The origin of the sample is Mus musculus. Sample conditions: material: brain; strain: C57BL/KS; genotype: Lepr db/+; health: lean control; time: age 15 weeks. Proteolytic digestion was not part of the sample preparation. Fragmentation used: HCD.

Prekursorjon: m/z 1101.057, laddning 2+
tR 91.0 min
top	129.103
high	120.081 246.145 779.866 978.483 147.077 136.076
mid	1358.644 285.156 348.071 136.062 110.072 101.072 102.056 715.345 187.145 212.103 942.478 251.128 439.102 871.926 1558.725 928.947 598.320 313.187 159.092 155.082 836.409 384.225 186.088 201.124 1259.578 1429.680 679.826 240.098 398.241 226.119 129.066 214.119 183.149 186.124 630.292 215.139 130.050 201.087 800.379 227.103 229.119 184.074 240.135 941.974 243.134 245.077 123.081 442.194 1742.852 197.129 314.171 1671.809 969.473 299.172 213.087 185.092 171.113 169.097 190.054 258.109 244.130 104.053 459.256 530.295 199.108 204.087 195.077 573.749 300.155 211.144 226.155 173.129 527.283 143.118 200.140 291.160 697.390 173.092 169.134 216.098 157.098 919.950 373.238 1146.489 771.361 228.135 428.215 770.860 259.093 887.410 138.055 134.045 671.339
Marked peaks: 147.077 [y1 +Q], 246.145 [y2 +V], 459.256 [y4 +NV], 530.295 [y5 +A], 212.103 [b2 +NP], 442.194 [b4 +TE], 671.339 [b6 +KT], 800.379 [b7 +E], 887.410 [b8 +S], 1146.489 [b11 +GSD], 573.749 [b11^2+], 1259.578 [b12 +L], 630.292 [b12^2+], 1358.644 [b13 +V], 679.826 [b13^2+], 1429.680 [b14 +A], 715.345 [b14^2+], 1558.725 [b15 +E], 779.866 [b15^2+], 1671.809 [b16 +I], 836.409 [b16^2+], 1742.852 [b17 +A], 871.926 [b17^2+], 928.947 [b18^2+ +N], 978.483 [b19^2+ +V], 129.066 [y1-18], 130.050 [y1-17], 228.135 [y2-18], 229.119 [y2-17], 195.077 [b2-17], 770.860 [b15-18^2+], 919.950 [b18-18^2+], 969.473 [b19-18^2+], 285.156 [a3], 299.172 [int IAN], 300.155 [int VAE], 313.187 [int NVV], 314.171 [int AEI], 384.225 [int ANVV], 398.241 [int IANV], 428.215 [int EIAN], 101.072 [imm(Q)], 102.056 [imm(E)], 771.361 [b15-18^2+ isotope]
First choice: NPTEKTESGSDLVAEIANVVQ (99%)
Theoretical neutral mass: 2200.0859 Da | Bond coverage: 15 of 20 | From protein: Peptidyl-glycine alpha-amidating monooxygenase (Pam, P97467) | Position in protein: 415-435 | Observed mass: 2200.099 Da